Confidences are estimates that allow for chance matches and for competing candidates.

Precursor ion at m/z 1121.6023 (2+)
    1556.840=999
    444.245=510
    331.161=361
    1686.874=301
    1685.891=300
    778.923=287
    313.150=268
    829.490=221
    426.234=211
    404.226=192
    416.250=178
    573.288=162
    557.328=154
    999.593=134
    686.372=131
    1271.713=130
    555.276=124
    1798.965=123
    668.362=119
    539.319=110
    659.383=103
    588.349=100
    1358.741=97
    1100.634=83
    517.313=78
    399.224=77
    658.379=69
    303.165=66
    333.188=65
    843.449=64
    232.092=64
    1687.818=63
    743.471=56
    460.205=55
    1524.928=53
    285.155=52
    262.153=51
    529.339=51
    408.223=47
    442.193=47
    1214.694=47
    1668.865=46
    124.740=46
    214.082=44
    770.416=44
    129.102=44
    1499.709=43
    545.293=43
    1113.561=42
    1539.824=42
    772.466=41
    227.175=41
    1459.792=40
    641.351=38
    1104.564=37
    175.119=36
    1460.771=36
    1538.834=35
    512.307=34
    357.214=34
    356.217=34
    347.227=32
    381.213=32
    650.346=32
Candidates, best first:
- SGSVIIEPTSGNTGIGLAAIAASR (almost certain)
Mods: none
Error: -2.9 ppm
Explained intensity: 79%
Bond coverage: 20 of 23
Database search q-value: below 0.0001
Organism: Akkermansia muciniphila
Neutral mass: 2241.190 Da
Peak annotations: 1556.84 -> y17; 444.25 -> b5; 331.16 -> b4; 1685.89 -> y18; 778.92 -> y17++; 313.15 -> b4-H2O; 829.49 -> y9; 426.23 -> b5-H2O; 404.23 -> y4; 416.25 -> a5; 557.33 -> b6; 999.59 -> y11; 686.37 -> b7; 1271.71 -> y14; 1798.97 -> y19; 668.36 -> b7-H2O; 539.32 -> b6-H2O; 659.38 -> y7; 588.35 -> y6; 1358.74 -> y15; 1100.63 -> y12; 517.31 -> y5; 658.38 -> a7; 303.17 -> a4; 333.19 -> y3; 843.45 -> y18++; 232.09 -> b3; 262.15 -> y2; 1214.69 -> y13; 1668.87 -> y18-NH3; 214.08 -> b3-H2O; 770.42 -> y17-NH3++; 1539.82 -> y17-NH3; 772.47 -> y8; 227.18 -> int II; 1459.79 -> y16; 175.12 -> y1; 1538.83 -> y17-H2O; 357.21 -> int GSVI; 356.22 -> int IIE

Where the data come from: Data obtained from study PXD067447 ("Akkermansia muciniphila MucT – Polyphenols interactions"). Biological source: Akkermansia muciniphila ATCC BAA-835. Enzyme: trypsin. Spectra were acquired by HCD fragmentation; the instrument was Orbitrap Exploris 480.